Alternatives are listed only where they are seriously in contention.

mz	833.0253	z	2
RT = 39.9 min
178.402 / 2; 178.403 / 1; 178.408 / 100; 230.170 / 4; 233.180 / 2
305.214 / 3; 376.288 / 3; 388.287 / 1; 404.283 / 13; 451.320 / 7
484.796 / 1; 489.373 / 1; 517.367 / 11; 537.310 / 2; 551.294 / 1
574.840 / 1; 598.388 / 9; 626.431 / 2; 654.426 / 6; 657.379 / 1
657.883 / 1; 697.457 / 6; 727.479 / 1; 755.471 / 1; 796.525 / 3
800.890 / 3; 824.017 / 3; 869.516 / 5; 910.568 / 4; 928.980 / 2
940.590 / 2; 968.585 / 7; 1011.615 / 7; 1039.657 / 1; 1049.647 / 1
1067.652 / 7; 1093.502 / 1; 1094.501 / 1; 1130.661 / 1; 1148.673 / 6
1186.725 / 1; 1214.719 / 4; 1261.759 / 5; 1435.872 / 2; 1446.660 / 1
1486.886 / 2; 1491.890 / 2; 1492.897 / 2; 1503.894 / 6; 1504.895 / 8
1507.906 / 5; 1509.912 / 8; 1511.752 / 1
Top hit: (+304.21)-VLHTNVVFK(+304.21)
Confidence: high
Calculated monoisotopic mass: 1664.0271 Da
Mass error: +5.4 ppm
Share of listed intensity explained: 44%
Bond coverage: 8 of 8
Protein's organism: Homo sapiens
Stretches of unproven order: none
Annotation:
* 451.320 = y1+
* 598.388 = y2+
* 697.457 = y3+
* 796.525 = y4+
* 910.568 = y5+
* 1011.615 = y6+
* 1148.673 = y7+
* 574.840 = y7++
* 1261.759 = y8+
* 404.283 = b1+
* 517.367 = b2+
* 654.426 = b3+
* 755.471 = b4+
* 869.516 = b5+
* 968.585 = b6+
* 484.796 = b6++
* 1067.652 = b7+
* 1214.719 = b8+
* 1130.661 = y7-H2O+
* 1049.647 = b7-H2O+
* 376.288 = a1+
* 489.373 = a2+
* 626.431 = a3+
* 727.479 = a4+
* 940.590 = a6+
* 1039.657 = a7+
* 1186.725 = a8+
* 824.017 = p-H2O++
* 305.214 = whole tag

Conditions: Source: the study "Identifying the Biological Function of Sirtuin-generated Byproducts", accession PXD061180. Species of origin: Homo sapiens. The sample: strain: HCT116; material: cell lysate; extract: soluble fraction after 48-58 °C heat gradient; multiplexed treatments: water control, O-acetyl-ADP-ribose, ADP-ribose, nicotinamide, NAD, AMP (1 mM each). Enzymatic digestion was performed using trypsin. The instrument was Orbitrap Fusion Lumos, and the fragmentation method was HCD.